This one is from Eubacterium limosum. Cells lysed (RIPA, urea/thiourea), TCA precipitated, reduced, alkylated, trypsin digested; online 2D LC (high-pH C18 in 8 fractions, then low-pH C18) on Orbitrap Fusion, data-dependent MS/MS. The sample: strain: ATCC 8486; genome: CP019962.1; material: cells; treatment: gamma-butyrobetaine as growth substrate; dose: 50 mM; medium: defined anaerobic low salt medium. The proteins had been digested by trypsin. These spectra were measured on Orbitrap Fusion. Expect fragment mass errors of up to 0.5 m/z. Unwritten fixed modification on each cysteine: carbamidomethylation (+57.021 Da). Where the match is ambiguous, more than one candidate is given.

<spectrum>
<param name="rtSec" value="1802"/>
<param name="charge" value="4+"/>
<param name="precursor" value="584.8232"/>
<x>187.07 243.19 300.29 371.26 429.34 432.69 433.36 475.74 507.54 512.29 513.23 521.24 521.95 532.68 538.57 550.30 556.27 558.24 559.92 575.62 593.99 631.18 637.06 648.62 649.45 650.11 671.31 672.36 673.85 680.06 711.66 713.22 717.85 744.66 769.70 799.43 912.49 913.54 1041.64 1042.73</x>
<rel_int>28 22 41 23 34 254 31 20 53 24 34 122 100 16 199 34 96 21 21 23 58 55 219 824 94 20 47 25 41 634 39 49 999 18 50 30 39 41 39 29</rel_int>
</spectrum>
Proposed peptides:
1) DALEELKIEPVTRPELQEVK (prob. 0.90)
Modifications: none
Elemental formula: C103H174N26O35
Calculated mass: 2335.2635 Da
Matched intensity: 80%
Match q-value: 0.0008
Species: Eubacterium limosum
Order not shown by the fragments: D1-A2, P10-K20
Ions assigned: 187.07 (b2), 300.29 (b3), 429.34 (b4), 432.69 (y11^3), 521.24 (b9^2), 556.27 (y14^3), 558.24 (b5), 593.99 (y15^3), 637.06 (y16^3), 648.62 (y11^2), 671.31 (b6), 672.36 (b6 iso1), 680.06 (y17^3), 713.22 (y12^2), 717.85 (y18^3), 769.70 (y13^2), 799.43 (b7), 912.49 (b8), 1041.64 (b9), 1042.73 (b9 iso1)